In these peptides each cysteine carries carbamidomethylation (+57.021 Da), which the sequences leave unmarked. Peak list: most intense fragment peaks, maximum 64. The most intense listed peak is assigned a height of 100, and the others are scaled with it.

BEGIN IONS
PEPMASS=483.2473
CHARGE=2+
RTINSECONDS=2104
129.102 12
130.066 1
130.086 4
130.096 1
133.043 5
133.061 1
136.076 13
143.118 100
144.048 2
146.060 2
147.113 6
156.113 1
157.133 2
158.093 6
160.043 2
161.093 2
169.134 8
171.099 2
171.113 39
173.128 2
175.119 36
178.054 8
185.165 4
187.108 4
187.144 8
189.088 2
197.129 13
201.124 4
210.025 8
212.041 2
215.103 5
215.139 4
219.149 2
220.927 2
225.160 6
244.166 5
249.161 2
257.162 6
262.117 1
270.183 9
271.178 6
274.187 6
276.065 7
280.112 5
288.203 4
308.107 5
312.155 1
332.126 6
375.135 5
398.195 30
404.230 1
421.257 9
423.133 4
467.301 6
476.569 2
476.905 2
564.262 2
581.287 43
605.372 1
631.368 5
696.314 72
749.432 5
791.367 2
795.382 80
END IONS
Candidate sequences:
- GIVDCFVR, probability 99%
Chemical formula: C42H68N12O12S | Backbone bonds with an ion: 6 of 7 | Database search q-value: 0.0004
Peak identities:
133.043	immonium C(cam)
143.118	a2
158.093	y1-NH3
171.113	b2
175.119	y1
187.108	internal VD-CO
215.103	internal VD
257.162	y2-NH3
270.183	b3
274.187	y2
276.065	internal DC
280.112	internal CF-CO
308.107	internal CF
375.135	internal VDC
398.195	y6++
404.230	y3-NH3
421.257	y3
423.133	internal DCF
564.262	y4-NH3
581.287	y4
696.314	y5
795.382	y6

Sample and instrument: In terms of species, the sample is from Dictyostelium discoideum. Cleaved with trypsin. MS2 spectra: HCD, acquired on Q Exactive Plus.